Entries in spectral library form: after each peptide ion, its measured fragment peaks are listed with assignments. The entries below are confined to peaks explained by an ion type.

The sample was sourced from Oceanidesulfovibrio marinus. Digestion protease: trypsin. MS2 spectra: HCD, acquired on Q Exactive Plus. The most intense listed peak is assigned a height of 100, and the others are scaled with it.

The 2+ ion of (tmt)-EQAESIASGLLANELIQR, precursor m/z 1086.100
175.119 <86> <y(1)>
230.170 <58> <cleaved tag>
286.151 <23> <y(2)-NH3>
303.177 <31> <y(2)>
331.217 <21> <a(1)>
359.212 <100> <b(1)>
416.261 <19> <y(3)>
487.270 <73> <b(2)>
529.345 <48> <y(4)>
558.308 <58> <b(3)>
687.350 <90> <b(4)>
772.430 <25> <y(6)>
774.382 <61> <b(5)>
843.469 <37> <y(7)>
869.456 <22> <b(6)-H2O>
887.466 <66> <b(6)>
956.552 <26> <y(8)>
958.502 <59> <b(7)>
1045.535 <27> <b(8)>
1077.091 <51> <prec-H2O 2+>
1077.590 <93> <prec-NH3 2+>
1126.656 <33> <y(10)>
1213.688 <46> <y(11)>
1215.641 <31> <b(10)>
1284.725 <68> <y(12)>
1328.722 <21> <b(11)>
1397.807 <19> <y(13)>
1484.841 <39> <y(14)>
1613.882 <23> <y(15)>
1684.921 <20> <y(16)>
Conf.: 99%

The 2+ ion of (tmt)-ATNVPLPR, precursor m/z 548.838
175.119 <56> <y(1)>
230.170 <100> <cleaved tag>
255.145 <68> <y(2)-NH3>
272.172 <16> <y(2)>
301.207 <19> <b(1)>
482.308 <16> <y(4)>
516.297 <24> <b(3)>
615.365 <53> <b(4)>
825.502 <31> <b(6)>
Conf.: 99%